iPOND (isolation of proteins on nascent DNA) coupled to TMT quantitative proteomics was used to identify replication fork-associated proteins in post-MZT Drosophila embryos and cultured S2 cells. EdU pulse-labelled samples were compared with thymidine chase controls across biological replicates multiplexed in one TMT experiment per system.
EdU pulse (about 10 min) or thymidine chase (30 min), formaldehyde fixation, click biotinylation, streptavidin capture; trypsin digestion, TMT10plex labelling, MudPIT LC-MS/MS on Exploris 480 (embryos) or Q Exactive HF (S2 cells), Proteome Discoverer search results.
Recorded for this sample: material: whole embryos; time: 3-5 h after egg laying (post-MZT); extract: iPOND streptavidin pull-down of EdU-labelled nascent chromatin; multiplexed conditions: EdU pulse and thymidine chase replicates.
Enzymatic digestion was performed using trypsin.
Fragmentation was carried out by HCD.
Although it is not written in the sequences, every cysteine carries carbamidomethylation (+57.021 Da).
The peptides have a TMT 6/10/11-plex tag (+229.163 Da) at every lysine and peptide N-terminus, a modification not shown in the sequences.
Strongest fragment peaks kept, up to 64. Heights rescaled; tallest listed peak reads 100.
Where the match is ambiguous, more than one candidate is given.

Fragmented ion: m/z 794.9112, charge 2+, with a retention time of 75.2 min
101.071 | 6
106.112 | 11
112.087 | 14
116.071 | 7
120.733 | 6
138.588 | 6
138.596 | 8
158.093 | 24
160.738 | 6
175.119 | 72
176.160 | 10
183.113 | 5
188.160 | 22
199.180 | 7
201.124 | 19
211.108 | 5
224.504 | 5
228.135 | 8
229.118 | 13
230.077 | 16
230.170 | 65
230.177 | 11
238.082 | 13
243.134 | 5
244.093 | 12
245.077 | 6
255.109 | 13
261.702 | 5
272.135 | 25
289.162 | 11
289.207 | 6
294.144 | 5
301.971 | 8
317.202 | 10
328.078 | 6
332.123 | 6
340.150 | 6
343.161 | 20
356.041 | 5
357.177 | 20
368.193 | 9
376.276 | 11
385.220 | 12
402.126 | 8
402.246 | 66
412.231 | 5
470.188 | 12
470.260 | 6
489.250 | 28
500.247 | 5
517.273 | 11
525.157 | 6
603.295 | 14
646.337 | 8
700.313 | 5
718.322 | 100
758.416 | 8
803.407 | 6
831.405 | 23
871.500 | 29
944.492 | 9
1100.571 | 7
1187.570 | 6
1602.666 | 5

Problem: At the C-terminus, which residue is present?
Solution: R, arginine.

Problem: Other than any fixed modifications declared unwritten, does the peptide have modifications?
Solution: Nope.

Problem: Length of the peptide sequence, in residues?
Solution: It has 12 residues.

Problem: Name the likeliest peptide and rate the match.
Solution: SGDNDLLQDLNR
ID confidence: firm

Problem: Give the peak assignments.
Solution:
- Imm-Q, 101.071
- Imm-R-NH3, 112.087
- y1-NH3, 158.093
- y1, 175.119
- int DL-CO, 201.124
- int LN, 228.135
- int DL, 229.118
- int DN, 230.077
- intact tag, 230.170
- int QD, 244.093
- y2-NH3, 272.135
- y2, 289.162
- a1, 289.207
- b1, 317.202
- int NDL, 343.161
- int LQD, 357.177
- y3-NH3, 385.220
- int GDND, 402.126
- y3, 402.246
- int DLLQ, 470.260
- b3, 489.250
- y4-NH3, 500.247
- y4, 517.273
- b4, 603.295
- b5-H2O, 700.313
- b5, 718.322
- y6, 758.416
- a6, 803.407
- b6, 831.405
- y7, 871.500
- b7, 944.492
- y9, 1100.571
- b9, 1187.570

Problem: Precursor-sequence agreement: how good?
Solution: The error is +1.4 ppm relative to the theoretical m/z of 794.9101.

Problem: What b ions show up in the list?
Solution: b1, b3, b4, b5, b6, b7 and b9.

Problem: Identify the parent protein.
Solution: DNA mismatch repair protein spellchecker 1 (spel1, P43248), residues 229 to 240 (other genes whose proteins hold it: 1).

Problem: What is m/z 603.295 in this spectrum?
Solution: m/z 603.295 corresponds to b4, i.e. the first 4 residues (SGDN), charge 1+.